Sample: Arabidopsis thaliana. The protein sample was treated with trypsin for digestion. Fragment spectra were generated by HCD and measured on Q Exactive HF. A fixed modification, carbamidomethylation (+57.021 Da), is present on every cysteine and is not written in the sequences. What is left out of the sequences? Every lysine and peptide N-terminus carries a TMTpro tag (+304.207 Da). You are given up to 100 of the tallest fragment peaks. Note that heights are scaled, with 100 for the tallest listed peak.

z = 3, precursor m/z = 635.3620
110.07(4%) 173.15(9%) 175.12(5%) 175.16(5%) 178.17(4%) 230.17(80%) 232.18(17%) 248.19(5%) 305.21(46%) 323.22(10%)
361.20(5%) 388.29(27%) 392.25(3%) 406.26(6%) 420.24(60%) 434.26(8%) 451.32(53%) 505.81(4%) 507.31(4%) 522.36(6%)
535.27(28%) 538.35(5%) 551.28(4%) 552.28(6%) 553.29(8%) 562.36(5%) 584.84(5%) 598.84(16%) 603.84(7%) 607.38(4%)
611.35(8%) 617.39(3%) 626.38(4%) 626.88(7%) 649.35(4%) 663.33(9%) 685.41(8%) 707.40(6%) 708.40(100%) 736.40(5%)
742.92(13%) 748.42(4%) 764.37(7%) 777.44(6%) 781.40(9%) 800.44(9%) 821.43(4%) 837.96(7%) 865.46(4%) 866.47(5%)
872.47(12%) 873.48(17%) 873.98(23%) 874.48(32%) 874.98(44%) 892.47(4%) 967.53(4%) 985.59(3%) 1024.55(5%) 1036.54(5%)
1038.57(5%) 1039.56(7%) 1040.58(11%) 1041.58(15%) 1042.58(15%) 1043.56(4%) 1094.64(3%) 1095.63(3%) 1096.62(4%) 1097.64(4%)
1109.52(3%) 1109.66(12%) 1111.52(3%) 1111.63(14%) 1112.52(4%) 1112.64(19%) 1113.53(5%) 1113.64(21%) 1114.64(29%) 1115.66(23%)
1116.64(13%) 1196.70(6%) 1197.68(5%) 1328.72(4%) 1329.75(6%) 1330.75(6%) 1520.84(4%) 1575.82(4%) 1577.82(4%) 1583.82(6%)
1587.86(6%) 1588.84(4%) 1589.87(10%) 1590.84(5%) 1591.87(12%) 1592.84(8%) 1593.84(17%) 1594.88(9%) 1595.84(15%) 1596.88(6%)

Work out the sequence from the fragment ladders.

Charge 3+ and m/z 635.3620 put the neutral mass of the precursor at 1903.064 Da.

y ions in order from the C-terminus, measured from water plus a proton (19.018):
y1 451.32: +432.30 = K(+304.21)
y2 611.35: +160.03 = C(+57.02)
y3 708.40: +97.05 = P
From the final y ion to the full peptide (MH+): 1195.67 = an unassigned stretch

The b-ion series, read from the N-terminus, with a start of 1.007 (one proton):
b1 420.24: +419.23 = D with the terminal +304.21
b2 535.27: +115.03 = D
b3 663.33: +128.06 = Q
b4 764.37: +101.04 = T

b 764.37 plus y 708.40 differs from the neutral mass plus two protons by 432.31 = K(+304.21)

For the matched peptide, DDQTKPCK, the calculated mass is 1903.065 Da.

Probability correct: 99%
What each peak is: 305.21 tag ion, 392.25 a1, 420.24 b1, 451.32 y1, 535.27 b2, 598.84 b5^2+, 611.35 y2, 663.33 b3, 685.41 y6^2+, 708.40 y3, 742.92 y7^2+, 764.37 b4, 777.44 DQTK internal